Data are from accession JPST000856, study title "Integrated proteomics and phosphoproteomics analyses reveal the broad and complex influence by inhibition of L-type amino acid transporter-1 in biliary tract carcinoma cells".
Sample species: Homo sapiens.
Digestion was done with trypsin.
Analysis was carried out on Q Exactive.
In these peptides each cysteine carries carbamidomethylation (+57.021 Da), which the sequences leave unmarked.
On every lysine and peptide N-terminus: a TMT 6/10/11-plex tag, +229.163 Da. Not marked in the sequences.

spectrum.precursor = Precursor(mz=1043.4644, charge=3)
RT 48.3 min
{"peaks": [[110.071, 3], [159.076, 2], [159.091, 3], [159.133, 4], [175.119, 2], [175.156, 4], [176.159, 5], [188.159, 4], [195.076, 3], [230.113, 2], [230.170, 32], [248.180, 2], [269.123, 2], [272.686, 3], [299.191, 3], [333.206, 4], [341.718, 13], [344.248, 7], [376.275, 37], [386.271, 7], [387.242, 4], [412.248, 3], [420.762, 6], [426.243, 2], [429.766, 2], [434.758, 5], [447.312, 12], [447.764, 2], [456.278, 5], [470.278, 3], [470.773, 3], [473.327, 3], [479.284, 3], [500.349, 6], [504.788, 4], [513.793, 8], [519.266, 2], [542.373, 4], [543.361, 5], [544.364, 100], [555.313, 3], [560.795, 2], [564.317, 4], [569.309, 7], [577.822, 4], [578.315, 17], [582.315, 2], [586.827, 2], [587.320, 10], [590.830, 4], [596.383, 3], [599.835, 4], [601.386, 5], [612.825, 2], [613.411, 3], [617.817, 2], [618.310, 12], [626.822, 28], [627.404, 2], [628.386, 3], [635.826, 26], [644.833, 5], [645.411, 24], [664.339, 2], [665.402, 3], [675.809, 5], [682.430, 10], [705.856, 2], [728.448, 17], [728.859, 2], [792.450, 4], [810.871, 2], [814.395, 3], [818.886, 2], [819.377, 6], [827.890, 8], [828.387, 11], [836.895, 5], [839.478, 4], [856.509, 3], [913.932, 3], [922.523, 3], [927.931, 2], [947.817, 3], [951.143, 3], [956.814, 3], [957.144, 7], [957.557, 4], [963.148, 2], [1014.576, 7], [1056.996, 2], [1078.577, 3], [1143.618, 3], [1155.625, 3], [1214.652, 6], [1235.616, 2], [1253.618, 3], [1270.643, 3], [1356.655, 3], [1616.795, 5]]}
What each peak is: y1 +K (376.275), y2 +A (447.312), y3 +P (544.364), y3²⁺ (272.686), y4 +T (645.411), y5 +M[+15.9949] (792.450), y8 +GTQ (1078.577), b1 +R (386.271), b2 +R (542.373), b3 +A (613.411), b6²⁺ +S[+79.9663]WA (519.266), y4-H2O (627.404), y4-NH3 (628.386), y5-CH4SO (728.448), y6-CH4SO (856.509), y7-CH4SO (957.557), y8-CH4SO (1014.576), y9-CH4SO (1143.618), y10-CH4SO (1214.652), b3-NH3 (596.383), b4-H3PO4 (682.430), b4-H3PO4²⁺ (341.718), b5-H3PO4²⁺ (434.758), b6-H3PO4²⁺ (470.278), b7-H3PO4²⁺ (513.793), b8-H3PO4 (1155.625), b8-H3PO4²⁺ (578.315), b9-NH3²⁺ (675.809), internal AS (159.076), internal TQ (230.113), immonium W (159.091), intact tag (230.170)
Rank 1: RRAS[+79.9663]WASENGET[+79.9663]DAEGTQM[+15.9949]TPAK isolated at M+1 (probable, 90%); else RRAS[+79.9663]WASENGETDAEGT[+79.9663]QM[+15.9949]TPAK isolated at M+1 (outside chance, 5%)
Modifications: phosphorylation on S4, phosphorylation on T12 and oxidation on M19
Elemental formula: C117[13C]8H203N35[15N]2O50P2S
Calculated mass: 3126.3885 Da
Bond coverage: 10 of 22
Source protein: General transcription factor 3C polypeptide 1 (GTF3C1, Q12789)
Organism: Homo sapiens
Neutral mass: 3127.371 Da (M+1 peak)
Order taken from the database: S4-A6, S7-E15, G16-Q18